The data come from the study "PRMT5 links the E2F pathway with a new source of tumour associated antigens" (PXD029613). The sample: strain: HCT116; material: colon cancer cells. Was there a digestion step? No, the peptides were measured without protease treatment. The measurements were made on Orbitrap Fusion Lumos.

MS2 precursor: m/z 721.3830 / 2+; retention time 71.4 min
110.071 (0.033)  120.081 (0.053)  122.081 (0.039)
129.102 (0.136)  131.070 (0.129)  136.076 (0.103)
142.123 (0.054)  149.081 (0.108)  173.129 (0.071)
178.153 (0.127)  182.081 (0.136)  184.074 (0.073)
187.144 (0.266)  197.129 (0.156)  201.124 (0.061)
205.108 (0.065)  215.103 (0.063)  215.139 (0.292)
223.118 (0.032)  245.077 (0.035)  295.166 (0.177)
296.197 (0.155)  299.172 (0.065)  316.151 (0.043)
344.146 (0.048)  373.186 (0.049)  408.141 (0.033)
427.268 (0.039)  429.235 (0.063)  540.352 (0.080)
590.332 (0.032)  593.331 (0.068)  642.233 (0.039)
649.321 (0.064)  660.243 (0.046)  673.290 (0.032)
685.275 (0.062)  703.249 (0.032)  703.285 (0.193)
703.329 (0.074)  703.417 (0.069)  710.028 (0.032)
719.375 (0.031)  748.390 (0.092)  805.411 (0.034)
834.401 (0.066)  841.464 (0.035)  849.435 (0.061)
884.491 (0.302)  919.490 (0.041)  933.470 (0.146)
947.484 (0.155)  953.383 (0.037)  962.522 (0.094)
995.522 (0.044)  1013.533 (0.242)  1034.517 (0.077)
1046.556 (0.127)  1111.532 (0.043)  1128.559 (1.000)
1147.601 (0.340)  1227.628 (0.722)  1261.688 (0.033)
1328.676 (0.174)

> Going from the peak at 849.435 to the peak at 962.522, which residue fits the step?
The distance between the peaks is 113.087, which fits the residue mass of leucine or isoleucine (L/I), 113.084.

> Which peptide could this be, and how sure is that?
LTVDEYKIGQLY (prob. 99%)

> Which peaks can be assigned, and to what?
[(136.076, "imm(Y)"), (173.129, "int TV-CO"), (182.081, "y1"), (187.144, "a2"), (197.129, "b2-H2O"), (201.124, "int TV"), (215.103, "int VD"), (215.139, "b2"), (245.077, "int DE"), (295.166, "y2"), (296.197, "b3-H2O"), (299.172, "int IGQ"), (316.151, "int TVD"), (344.146, "int VDE"), (408.141, "int DEY"), (427.268, "int KIGQ"), (429.235, "b4"), (593.331, "y5"), (703.329, "b6-H2O"), (849.435, "b7"), (884.491, "y7"), (962.522, "b8"), (995.522, "y8-H2O"), (1013.533, "y8"), (1111.532, "y9-NH3"), (1128.559, "y9"), (1147.601, "b10"), (1227.628, "y10"), (1328.676, "y11")]